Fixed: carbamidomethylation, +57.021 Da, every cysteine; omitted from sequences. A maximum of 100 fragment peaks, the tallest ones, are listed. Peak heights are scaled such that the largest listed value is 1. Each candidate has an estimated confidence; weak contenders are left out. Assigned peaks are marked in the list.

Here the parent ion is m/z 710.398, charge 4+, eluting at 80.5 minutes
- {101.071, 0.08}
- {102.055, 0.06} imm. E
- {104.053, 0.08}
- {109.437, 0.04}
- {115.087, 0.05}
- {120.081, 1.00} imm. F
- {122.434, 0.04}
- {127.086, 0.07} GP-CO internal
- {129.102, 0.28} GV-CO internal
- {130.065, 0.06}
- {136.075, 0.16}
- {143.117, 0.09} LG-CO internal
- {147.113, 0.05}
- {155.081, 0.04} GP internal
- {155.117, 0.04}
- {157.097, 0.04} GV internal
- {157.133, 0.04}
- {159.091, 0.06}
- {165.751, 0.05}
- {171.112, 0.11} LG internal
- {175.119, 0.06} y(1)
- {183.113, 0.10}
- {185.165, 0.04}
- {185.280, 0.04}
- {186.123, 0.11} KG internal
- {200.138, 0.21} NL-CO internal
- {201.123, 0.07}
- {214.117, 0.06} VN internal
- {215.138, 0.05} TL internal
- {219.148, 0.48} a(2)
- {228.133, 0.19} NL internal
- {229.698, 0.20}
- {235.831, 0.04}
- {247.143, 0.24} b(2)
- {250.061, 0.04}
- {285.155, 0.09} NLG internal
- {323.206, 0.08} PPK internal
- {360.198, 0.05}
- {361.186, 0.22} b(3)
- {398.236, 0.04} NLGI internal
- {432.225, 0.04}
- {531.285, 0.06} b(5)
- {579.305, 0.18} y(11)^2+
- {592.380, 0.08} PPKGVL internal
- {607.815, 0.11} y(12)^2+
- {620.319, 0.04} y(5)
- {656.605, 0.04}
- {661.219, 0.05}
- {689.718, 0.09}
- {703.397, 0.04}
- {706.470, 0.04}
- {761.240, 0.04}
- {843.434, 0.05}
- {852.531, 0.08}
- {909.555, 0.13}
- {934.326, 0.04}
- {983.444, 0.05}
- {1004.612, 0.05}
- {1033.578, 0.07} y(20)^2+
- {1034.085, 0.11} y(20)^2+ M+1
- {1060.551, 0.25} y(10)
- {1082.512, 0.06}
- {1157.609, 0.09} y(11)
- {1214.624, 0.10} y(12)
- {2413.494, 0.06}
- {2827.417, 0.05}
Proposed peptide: FVNLGIEPPKGVLLFGPPGTGKTLCAR - fairly confident
Mods: only the fixed ones; Bond coverage: 9 of 26; Protein: 26S proteasome regulatory subunit 7 (PSMC2, P35998); Location: 201-227; Organism: Homo sapiens; Measured neutral mass: 2837.563 Da; Order taken from the database: F1-V2, L4-G5, I6-E7, P8-F15, P18-K22, T23-A26

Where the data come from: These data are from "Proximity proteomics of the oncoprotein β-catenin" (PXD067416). The sample was obtained from Homo sapiens. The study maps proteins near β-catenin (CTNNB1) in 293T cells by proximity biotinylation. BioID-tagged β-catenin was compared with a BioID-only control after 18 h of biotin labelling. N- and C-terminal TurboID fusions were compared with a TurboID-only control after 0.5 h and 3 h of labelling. Sample details: strain: HEK293T; material: cells, streptavidin pull-down of biotinylated proteins; treatment: biotin; dose: 500 µM biotin; time: 3 h biotin labelling; medium: DMEM with 10% fetal bovine serum. The protease here was trypsin. Tandem mass spectra were obtained on LTQ Orbitrap Velos by means of HCD fragmentation.